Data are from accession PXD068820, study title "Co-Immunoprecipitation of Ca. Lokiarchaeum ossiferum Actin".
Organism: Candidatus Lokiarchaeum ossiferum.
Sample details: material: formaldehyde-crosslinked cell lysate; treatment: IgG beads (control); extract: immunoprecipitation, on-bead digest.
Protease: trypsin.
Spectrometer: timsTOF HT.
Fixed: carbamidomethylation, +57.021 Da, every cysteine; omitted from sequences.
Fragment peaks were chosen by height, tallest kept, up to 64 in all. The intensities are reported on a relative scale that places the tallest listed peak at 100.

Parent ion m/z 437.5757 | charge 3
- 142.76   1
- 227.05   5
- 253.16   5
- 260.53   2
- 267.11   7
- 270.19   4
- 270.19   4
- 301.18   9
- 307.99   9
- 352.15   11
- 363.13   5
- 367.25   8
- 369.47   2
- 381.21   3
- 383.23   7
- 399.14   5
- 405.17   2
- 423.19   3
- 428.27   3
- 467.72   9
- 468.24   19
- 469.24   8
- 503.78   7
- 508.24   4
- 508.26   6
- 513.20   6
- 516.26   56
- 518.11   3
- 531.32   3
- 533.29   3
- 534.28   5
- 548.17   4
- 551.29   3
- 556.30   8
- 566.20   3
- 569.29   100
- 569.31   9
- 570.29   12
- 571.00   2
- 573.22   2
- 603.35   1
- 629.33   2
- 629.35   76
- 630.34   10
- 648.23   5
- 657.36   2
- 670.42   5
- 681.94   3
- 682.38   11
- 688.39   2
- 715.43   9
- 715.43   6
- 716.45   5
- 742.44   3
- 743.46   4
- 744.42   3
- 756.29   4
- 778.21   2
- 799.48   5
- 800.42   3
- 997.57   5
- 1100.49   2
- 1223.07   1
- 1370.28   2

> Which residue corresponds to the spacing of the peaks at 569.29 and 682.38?
The two peaks differ by 113.09; this matches leucine or isoleucine (L/I), residue mass 113.08.

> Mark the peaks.
  381.21 y3
  468.24 y4
  569.29 y5
  682.38 y6
  270.19 b2
  516.26 b4
  629.35 b5
  742.44 b6
  253.16 b2-NH3
  383.23 b3-H2O
  423.19 internal TSYA

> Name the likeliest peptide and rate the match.
IRMDIITSYAK
Chance of being right: 99%

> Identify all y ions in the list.
y3, y4, y5 and y6.

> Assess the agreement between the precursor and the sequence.
Calculated m/z 437.5761 implies an error of -0.9 ppm.

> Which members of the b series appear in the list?
b2, b4, b5 and b6.

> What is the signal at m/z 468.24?
The peak at m/z 468.24 comes from y4, that is, the last 4 residues (SYAK), charge 1+.